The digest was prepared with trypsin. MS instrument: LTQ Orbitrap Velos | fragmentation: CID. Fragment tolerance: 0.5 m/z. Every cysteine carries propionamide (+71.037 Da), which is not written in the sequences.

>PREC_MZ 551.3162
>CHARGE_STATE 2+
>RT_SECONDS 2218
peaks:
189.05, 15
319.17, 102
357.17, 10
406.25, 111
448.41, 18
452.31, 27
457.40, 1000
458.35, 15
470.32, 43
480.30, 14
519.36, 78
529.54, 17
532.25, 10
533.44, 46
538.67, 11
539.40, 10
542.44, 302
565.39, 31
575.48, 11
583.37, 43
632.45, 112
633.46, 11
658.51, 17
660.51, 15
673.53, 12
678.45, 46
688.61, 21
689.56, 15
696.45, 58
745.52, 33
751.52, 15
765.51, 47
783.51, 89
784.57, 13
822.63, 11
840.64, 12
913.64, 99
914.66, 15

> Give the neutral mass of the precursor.
Applying (m/z − 1.00728) × 2 yields 1100.618 Da.

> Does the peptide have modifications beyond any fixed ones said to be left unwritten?
No, none to report.

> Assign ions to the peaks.
319.17 y(3) +GSR; 406.25 y(4) +S; 519.36 y(5) +L; 632.45 y(6) +L; 745.52 y(7) +I; 913.64 y(9) +PA; 457.40 y(9)++; 470.32 b(5); 583.37 b(6) +L; 696.45 b(7) +L; 783.51 b(8) +S; 452.31 b(5)-H2O; 565.39 b(6)-H2O; 678.45 b(7)-H2O; 765.51 b(8)-H2O; 542.44 p-H2O++; 633.46 y(6) iso1; 784.57 b(8) iso1; 914.66 y(9) iso1

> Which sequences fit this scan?
STPAILLSGSR (99%)

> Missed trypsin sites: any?
The peptide contains none.

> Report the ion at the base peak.
m/z 457.40 = y(9)++; the last 9 residues (PAILLSGSR), charge 2+.

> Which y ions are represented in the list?
y3, y4, y5, y6, y7 and y9.

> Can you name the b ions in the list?
b5, b6, b7 and b8.